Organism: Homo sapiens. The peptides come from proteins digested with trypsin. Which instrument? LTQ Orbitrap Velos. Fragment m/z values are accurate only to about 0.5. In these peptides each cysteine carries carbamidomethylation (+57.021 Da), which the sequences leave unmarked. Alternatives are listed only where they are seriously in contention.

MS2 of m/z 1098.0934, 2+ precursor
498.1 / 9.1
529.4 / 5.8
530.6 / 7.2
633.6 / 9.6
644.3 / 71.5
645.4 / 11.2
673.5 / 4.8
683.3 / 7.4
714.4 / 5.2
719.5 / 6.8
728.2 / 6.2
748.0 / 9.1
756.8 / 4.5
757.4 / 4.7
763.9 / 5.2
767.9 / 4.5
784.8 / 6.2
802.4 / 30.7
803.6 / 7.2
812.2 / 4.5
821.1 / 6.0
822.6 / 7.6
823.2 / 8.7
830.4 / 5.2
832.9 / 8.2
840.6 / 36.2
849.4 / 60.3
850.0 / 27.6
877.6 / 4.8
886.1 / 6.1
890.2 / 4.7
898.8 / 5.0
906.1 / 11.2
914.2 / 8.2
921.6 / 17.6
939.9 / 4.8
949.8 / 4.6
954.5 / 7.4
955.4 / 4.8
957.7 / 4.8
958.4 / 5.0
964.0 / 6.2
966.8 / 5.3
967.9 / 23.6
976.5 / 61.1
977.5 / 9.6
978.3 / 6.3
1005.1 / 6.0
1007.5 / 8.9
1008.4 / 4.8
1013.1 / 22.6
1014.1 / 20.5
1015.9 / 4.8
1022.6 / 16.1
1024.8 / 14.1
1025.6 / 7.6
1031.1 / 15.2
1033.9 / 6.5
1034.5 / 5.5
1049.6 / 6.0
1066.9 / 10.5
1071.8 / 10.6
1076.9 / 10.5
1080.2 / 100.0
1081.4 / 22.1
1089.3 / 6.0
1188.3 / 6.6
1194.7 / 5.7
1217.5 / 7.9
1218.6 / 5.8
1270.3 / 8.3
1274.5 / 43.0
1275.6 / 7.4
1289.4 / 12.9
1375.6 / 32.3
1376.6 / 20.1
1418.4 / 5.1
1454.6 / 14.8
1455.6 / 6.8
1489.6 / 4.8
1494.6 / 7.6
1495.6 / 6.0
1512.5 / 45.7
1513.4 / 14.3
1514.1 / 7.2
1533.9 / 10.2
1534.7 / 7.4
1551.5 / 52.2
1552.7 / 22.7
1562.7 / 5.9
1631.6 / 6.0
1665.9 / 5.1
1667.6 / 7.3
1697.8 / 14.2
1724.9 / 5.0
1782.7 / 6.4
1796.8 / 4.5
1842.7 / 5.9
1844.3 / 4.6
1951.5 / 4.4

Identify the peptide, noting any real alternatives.
VAVLDGKHTGPITCLQFNPK
Match probability: 0.99

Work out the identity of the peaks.
b5 = 498.1, b7 = 683.3, y6-H2O = 728.2, y13-H2O^2+ = 748.0, y13^2+ = 756.8, b8-H2O = 802.4, y14^2+ = 821.1, y15-H2O^2+ = 840.6, y15^2+ = 849.4, y7 = 906.1, b9 = 921.6, b18^2+ = 976.5, y8 = 1007.5, y8 isotope = 1008.4, y18^2+ = 1013.1, b19^2+ = 1024.8, y10 = 1217.5, y10 isotope = 1218.6, y11 = 1274.5, y11 isotope = 1275.6, b13 = 1289.4, y12 = 1375.6, y12 isotope = 1376.6, y13-H2O = 1494.6, y13 = 1512.5, y13 isotope = 1513.4, b15 = 1562.7, y15 = 1697.8

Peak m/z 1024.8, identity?
The peak at m/z 1024.8 belongs to b19^2+, i.e. the first 19 residues (VAVLDGKHTGPITCLQFNP), charge 2+.